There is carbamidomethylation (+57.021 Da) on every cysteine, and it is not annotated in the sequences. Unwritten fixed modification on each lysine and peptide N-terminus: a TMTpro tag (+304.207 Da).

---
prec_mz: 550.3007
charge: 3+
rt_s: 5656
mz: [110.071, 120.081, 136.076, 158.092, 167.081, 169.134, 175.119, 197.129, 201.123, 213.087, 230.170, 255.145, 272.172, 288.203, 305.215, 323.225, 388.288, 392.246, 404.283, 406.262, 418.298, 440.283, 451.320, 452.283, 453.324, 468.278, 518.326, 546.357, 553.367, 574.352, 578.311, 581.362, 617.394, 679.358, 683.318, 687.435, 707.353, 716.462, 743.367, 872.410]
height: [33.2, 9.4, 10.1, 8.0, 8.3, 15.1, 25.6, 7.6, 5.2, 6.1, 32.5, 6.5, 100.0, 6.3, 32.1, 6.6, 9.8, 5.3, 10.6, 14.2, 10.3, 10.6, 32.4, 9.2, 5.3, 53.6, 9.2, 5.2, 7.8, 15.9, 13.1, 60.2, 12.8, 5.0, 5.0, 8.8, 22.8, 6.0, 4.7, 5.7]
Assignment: YIPVEDLQDPR (prob. 0.99)
Modifications: only the fixed ones
Formula: C68[13C]7H118N16[15N]2O23
Monoisotopic mass: 1647.8793 Da
Precursor error: +0.6 ppm
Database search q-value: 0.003
Organism: Homo sapiens
Residues the ladder does not order: P3-V4, D6-D9
Interpreted peaks: 136.08 is Y immonium, 158.09 is y1-NH3, 169.13 is internal PV-CO, 175.12 is y1, 197.13 is internal PV, 213.09 is internal DP, 255.15 is y2-NH3, 272.17 is y2, 305.22 is whole tag, 440.28 is a1, 468.28 is b1, 553.37 is a2, 581.36 is b2, 743.37 is y6, 872.41 is y7

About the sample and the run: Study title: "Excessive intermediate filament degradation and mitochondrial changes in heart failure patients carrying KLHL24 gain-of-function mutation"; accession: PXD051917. Sample from Homo sapiens. Enzyme: trypsin. MS2 spectra: HCD, acquired on Orbitrap Exploris 480.